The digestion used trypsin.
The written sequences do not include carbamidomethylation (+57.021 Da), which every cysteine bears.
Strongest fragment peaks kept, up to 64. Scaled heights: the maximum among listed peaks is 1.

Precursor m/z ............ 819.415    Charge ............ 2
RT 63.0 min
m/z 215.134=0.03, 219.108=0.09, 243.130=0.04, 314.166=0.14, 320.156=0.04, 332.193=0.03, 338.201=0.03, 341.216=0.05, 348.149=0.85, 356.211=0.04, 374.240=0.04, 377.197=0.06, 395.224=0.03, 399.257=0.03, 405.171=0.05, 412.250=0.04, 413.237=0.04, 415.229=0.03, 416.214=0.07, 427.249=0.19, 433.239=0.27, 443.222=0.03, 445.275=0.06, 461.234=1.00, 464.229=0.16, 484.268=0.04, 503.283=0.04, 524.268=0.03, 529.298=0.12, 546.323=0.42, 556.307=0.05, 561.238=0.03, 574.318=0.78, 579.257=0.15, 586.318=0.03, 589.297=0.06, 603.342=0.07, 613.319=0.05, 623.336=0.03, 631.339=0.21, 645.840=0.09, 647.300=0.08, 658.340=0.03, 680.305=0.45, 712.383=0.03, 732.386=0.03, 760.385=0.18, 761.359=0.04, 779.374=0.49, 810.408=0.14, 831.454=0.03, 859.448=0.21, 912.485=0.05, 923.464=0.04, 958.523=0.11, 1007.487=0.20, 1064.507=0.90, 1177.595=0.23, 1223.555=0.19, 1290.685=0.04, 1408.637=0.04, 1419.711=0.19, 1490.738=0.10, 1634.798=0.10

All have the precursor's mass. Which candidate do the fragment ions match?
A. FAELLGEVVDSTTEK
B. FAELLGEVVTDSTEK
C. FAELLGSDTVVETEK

(B)

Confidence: near certain, 99%
Explained peaks:
219.108 b(2)
243.130 EL internal
314.166 AEL internal
320.156 a(3)
348.149 b(3)
377.197 y(3)
413.237 ELLG internal
427.249 AELL internal
433.239 a(4)
443.222 b(4)-H2O
461.234 b(4)
464.229 y(4)
546.323 a(5)
556.307 b(5)-H2O
561.238 y(5)-H2O
574.318 b(5)
579.257 y(5)
589.297 y(11)++
603.342 a(6)
613.319 b(6)-H2O
631.339 b(6)
645.840 y(12)++
680.305 y(6)
732.386 a(7)
760.385 b(7)
761.359 y(7)-H2O
779.374 y(7)
810.408 precursor-H2O++
831.454 a(8)
859.448 b(8)
958.523 b(9)
1007.487 y(9)
1064.507 y(10)
1177.595 y(11)
1290.685 y(12)
1419.711 y(13)
1490.738 y(14)
Probable co-eluting peptide: IINAPENYVDDMLK (2+, m/z 817.90): b(3) 341.216, b(4) 412.250, y(10) 1223.555, y(12) 1408.637